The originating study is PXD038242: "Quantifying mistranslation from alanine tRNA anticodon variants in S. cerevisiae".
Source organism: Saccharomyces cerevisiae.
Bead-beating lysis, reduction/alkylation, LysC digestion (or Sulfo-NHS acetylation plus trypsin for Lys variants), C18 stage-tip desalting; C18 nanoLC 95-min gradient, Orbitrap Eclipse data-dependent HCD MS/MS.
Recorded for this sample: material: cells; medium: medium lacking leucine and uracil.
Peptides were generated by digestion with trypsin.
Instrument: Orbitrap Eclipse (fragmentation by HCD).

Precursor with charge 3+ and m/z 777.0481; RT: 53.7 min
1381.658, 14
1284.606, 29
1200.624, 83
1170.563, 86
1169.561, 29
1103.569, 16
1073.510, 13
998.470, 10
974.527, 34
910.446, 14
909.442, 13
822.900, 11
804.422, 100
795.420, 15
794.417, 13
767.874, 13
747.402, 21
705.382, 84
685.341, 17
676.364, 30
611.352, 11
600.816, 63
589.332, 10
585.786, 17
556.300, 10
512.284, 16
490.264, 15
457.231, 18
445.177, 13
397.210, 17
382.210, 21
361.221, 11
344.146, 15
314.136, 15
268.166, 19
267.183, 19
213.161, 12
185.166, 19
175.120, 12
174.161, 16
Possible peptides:
1) LVEDVEPSEMPEK(+42.01)GASVESVR (confident)
Modifications: acetylation on K13; Chemical formula: C98H161N25O38S; Theoretical neutral mass: 2328.1155 Da; Bond coverage: 15 of 20; Taxon: Saccharomyces cerevisiae; Neutral mass: 2328.122 Da
Annotation:
ion	m/z
y1	175.120
a2	185.166
b2	213.161
EPS internal	314.136
VED internal	344.146
y3	361.221
PEK(+42.01) internal	397.210
PSEM internal	445.177
b4	457.231
y4	490.264
b5	556.300
y5	589.332
y11^2	600.816
y6	676.364
b6	685.341
y7	747.402
y8	804.422
y15^2	822.900
y9	974.527
b9	998.470
y10	1103.569
y11	1200.624